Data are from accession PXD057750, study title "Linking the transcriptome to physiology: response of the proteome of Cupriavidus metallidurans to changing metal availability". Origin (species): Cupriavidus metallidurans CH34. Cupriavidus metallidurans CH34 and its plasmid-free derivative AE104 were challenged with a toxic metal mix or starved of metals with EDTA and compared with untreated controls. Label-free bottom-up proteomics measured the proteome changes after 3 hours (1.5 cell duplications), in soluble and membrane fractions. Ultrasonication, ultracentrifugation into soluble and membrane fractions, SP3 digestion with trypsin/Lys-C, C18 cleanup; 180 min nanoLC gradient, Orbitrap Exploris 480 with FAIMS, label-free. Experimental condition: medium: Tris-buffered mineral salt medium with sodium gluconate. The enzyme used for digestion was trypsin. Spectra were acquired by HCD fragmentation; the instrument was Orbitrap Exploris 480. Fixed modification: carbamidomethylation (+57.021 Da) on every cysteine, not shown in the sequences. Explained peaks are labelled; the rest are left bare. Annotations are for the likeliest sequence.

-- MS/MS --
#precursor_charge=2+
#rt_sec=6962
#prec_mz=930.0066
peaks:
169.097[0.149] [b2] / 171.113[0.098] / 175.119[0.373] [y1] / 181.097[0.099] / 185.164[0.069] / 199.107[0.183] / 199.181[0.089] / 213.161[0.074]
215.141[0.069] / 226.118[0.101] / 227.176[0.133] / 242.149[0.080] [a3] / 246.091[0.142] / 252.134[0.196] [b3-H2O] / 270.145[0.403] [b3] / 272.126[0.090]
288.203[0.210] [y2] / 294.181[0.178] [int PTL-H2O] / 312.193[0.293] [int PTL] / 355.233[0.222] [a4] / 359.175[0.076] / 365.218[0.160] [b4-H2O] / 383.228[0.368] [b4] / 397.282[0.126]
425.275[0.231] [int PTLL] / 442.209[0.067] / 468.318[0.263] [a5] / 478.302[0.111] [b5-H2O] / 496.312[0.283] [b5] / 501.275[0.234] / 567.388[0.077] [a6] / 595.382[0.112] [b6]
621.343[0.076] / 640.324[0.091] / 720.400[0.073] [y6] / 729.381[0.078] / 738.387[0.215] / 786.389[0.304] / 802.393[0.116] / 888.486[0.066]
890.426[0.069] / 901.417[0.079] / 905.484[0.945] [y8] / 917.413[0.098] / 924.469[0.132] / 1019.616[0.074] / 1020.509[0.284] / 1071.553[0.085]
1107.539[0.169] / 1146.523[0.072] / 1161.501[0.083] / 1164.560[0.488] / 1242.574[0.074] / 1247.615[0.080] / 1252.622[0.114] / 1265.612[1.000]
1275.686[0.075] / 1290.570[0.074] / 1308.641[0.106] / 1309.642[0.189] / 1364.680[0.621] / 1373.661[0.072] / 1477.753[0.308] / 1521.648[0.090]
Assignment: APTLLVTGSNGQVGFELR (confidence 99%)
Monoisotopic mass: 1857.9949 Da | Intensity explained: 40% | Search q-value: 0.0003 | Source protein: dTDP-4-dehydrorhamnose reductase (rfbD, Q1LJR9) | Neutral mass: 1857.999 Da